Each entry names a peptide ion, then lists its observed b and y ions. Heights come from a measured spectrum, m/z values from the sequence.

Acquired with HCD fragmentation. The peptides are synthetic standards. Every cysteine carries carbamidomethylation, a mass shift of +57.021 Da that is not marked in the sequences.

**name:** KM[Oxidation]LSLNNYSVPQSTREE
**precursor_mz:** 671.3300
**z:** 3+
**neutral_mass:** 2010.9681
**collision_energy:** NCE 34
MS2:
846.395|100.0 "y7"
423.701|32.0 "y7++"
621.284|24.0 "y5"
749.342|15.0 "y6"
817.424|14.0 "b7"
1032.496|10.0 "y9"
148.060|9.0 "y1"
703.381|9.0 "b6"
409.215|6.0 "b7++"
589.338|6.0 "b5"
945.464|6.0 "y8"
534.252|5.0 "y4"
516.751|4.0 "y9++"
1067.519|4.0 "b9"
389.222|3.0 "b3"
476.254|3.0 "b4"
490.747|3.0 "b8++"
1166.587|3.0 "b10"
433.204|1.0 "y3"
END

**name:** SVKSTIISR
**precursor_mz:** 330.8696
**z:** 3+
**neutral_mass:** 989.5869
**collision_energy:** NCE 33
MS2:
375.235|100.0 "y3"
262.151|72.0 "y2"
175.119|57.0 "y1"
503.282|12.0 "b5"
676.399|8.0 "y6"
187.108|6.0 "b2"
488.319|6.0 "y4"
402.235|3.0 "b4"
589.367|3.0 "y5"
188.121|2.0 "y3++"
315.203|2.0 "b3"
616.366|2.0 "b6"
END

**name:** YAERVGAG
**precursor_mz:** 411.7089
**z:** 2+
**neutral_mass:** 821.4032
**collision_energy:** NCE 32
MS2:
659.347|100.0 "y7"
588.310|59.0 "y6"
459.267|11.0 "y5"
235.108|6.0 "b2"
520.251|5.0 "b4"
676.341|5.0 "b6"
147.076|3.0 "y2"
303.166|2.0 "y4"
204.098|1.0 "y3"
619.320|1.0 "b5"
END

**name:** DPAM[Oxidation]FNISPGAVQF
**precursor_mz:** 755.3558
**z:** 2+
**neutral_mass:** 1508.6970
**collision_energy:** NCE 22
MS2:
892.387|100.0 "b8"
294.145|94.9 "y2"
618.325|93.2 "y6"
805.355|67.8 "b7"
1117.498|50.8 "b11"
1216.567|50.8 "b12"
705.357|37.3 "y7"
393.213|20.3 "y3"
166.086|10.2 "y1"
578.228|10.2 "b5"
692.271|10.2 "b6"
431.159|8.5 "b4"
1046.461|6.8 "b10"
932.484|3.4 "y9"
END

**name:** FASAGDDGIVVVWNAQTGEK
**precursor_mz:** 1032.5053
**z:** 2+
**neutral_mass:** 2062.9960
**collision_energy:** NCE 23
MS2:
1032.511|100.0 "y9"
933.442|29.0 "y8"
1131.579|22.0 "y10"
1230.648|17.0 "y11"
834.363|8.0 "b9"
747.363|7.0 "y7"
434.225|3.0 "y4"
633.320|3.0 "y6"
664.257|3.0 "b7"
1400.753|3.0 "y13"
333.177|2.0 "y3"
549.230|2.0 "b6"
562.283|2.0 "y5"
721.279|2.0 "b8"
879.936|2.0 "y17++"
923.453|2.0 "y18++"
1317.647|2.0 "b13"
1343.732|1.0 "y12"
1515.780|1.0 "y14"
1687.829|1.0 "y16"
END

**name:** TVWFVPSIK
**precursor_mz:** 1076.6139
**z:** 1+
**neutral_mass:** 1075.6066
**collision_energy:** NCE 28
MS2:
444.282|100.0 "y4"
534.271|34.0 "b4"
387.203|22.0 "b3"
633.340|14.0 "b5"
543.350|10.0 "y5"
876.498|8.0 "y7"
690.419|7.0 "y6"
260.197|3.0 "y2"
347.229|2.0 "y3"
730.392|2.0 "b6"
930.508|2.0 "b8"
201.123|1.0 "b2"
END

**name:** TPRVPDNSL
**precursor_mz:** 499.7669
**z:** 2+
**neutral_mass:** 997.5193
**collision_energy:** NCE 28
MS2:
780.400|100.0 "b7"
867.432|55.0 "b8"
219.134|53.0 "y2"
434.220|52.0 "b8++"
666.357|51.0 "b6"
454.277|44.0 "b4"
132.102|37.0 "y1"
390.704|33.0 "b7++"
545.257|17.0 "y5"
355.209|13.0 "b3"
333.682|9.0 "b6++"
449.243|7.0 "y8++"
800.426|5.0 "y7"
897.479|5.0 "y8"
333.177|3.0 "y3"
551.330|3.0 "b5"
644.325|3.0 "y6"
199.108|2.0 "b2"
END

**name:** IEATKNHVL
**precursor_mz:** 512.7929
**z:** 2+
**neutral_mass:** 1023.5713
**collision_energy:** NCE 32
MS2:
243.134|100.0 "b2"
782.452|84.0 "y7"
794.416|53.0 "b7"
397.711|42.0 "b7++"
911.495|39.0 "y8"
447.246|30.0 "b8++"
456.251|28.0 "y8++"
711.415|27.0 "y6"
231.170|20.0 "y2"
482.272|19.0 "y4"
391.730|16.0 "y7++"
314.171|12.0 "b3"
368.229|11.0 "y3"
610.367|10.0 "y5"
893.484|10.0 "b8"
657.357|6.0 "b6"
END

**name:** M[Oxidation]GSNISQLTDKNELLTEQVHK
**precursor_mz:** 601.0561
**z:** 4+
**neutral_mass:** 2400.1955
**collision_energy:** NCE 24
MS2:
628.334|100.0 "y16+++"
717.830|100.0 "b13++"
741.389|100.0 "y6"
704.043|50.0 "y18+++"
752.061|50.0 "y20+++"
774.372|50.0 "b14++"
777.910|50.0 "y13++"
834.452|50.0 "y14++"
854.473|50.0 "y7"
205.064|25.0 "b2"
427.740|25.0 "y7++"
519.223|25.0 "b5"
599.323|25.0 "y15+++"
640.341|25.0 "y5"
727.386|25.0 "y12++"
733.053|25.0 "y19+++"
END